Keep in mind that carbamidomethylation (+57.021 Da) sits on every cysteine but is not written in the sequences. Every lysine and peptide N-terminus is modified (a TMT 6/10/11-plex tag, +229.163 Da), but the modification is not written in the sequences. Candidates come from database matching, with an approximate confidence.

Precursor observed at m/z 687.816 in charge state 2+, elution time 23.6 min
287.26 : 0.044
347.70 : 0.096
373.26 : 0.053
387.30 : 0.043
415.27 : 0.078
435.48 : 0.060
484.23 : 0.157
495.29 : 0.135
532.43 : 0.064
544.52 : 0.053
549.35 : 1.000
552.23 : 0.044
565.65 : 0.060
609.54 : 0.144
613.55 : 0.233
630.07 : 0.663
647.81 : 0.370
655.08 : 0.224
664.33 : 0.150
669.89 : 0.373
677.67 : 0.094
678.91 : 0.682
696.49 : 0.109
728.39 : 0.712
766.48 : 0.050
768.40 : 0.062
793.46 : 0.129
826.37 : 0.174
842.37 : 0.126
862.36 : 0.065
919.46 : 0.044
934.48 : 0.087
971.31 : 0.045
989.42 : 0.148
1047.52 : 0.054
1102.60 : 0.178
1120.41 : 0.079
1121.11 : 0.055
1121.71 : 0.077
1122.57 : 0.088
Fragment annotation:
ion	m/z
b1	287.26
a2	387.30
b2	415.27
y3	435.48
b3-H3PO4	484.23
y4-NH3	532.43
y4	549.35
y5	664.33
prec-H2O++	678.91
b5-H3PO4	728.39
y6	793.46
b5	826.37
b6-H3PO4	842.37
y7-H3PO4	862.36
b7-H3PO4	989.42
b8-H3PO4	1102.60
Hits:
* GQS[Phospho]EDNFLR, 0.99
Modifications: phosphorylation on S3
Calculated monoisotopic mass: 1373.6179 Da
Explained intensity: 54%
Cleavages seen: 6 of 8
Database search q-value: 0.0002
From protein: Zinc finger protein 652 (ZNF652, Q9Y2D9)
Protein's organism: Homo sapiens

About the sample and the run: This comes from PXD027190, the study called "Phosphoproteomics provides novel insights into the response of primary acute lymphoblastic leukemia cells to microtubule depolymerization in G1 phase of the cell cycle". The sample comes from Homo sapiens. Conditions of this sample: strain: ALL-5 primary acute lymphoblastic leukemia cells; material: cells (G1 phase, elutriated); health: acute lymphoblastic leukemia; medium: Iscove's Modified Dulbecco's Medium with supplements; extract: phosphopeptide enriched (TiO2 and Fe-NTA). Digest: trypsin. Measurements were performed with Orbitrap Fusion Lumos as the instrument. Fragment m/z values are accurate only to about 0.5.